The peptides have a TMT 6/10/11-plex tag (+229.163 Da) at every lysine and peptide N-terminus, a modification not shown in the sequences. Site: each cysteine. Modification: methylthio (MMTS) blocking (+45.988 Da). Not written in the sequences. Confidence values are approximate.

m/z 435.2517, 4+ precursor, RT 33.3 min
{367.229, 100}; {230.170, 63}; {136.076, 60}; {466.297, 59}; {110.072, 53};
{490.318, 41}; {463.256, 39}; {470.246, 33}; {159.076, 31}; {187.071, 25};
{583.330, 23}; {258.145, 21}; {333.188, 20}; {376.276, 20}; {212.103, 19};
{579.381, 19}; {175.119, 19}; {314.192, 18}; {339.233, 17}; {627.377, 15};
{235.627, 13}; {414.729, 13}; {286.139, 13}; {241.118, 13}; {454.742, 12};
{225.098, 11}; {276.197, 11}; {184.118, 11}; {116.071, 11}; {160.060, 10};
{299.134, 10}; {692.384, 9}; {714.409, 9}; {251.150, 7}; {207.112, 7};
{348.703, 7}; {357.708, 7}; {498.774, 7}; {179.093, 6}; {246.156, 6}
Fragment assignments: immonium H = 110.072 | immonium Y = 136.076 | b1(2+) = 184.118 | int PN = 212.103 | int SH = 225.098 | tag ion = 230.170 | int PNS = 299.134 | y3(2+) = 314.192 | a1 = 339.233 | y4-H2O(2+) = 348.703 | y4(2+) = 357.708 | b1 = 367.229 | y1 = 376.276 | y5(2+) = 414.729 | y6-NH3(2+) = 454.742 | y6(2+) = 463.256 | b2 = 466.297 | y2 = 490.318 | y7(2+) = 498.774 | b3 = 579.381 | y3 = 627.377 | y4 = 714.409
Candidates, best first:
1. HVIYAPNSHNK (confidence 99%)
Chemical formula: C73[13C]8H126N20[15N]2O20; Error: +2.8 ppm; Cleavages seen: 10 of 10; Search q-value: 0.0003; From protein: Glutamate carboxypeptidase 2 (FOLH1, G1TPI0); Organism: Oryctolagus cuniculus; Neutral mass: 1736.978 Da; Stretches of unproven order: none

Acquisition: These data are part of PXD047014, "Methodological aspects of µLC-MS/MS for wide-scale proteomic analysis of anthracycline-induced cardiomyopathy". The sample comes from Oryctolagus cuniculus. Recorded for this sample: strain: New Zealand White; material: left ventricular myocardium; tmt channels: daunorubicin-treated and saline control, 3 animals each. The peptides come from proteins digested with trypsin. Acquisition details: instrument Q Exactive, fragmentation HCD.